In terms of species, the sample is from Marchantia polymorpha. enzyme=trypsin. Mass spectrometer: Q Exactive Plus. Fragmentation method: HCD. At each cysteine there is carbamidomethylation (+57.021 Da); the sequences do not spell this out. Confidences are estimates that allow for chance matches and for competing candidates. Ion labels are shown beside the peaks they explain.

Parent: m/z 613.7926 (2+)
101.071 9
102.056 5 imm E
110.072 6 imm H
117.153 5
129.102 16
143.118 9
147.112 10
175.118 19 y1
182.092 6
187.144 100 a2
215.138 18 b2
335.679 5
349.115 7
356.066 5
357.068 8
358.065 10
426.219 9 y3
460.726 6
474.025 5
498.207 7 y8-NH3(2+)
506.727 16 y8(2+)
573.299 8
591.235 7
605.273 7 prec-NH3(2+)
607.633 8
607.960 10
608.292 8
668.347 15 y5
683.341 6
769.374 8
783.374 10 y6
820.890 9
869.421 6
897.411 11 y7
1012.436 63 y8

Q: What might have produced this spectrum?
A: TIDNDLENHR
Conf.: very strong
Alternatives: n/a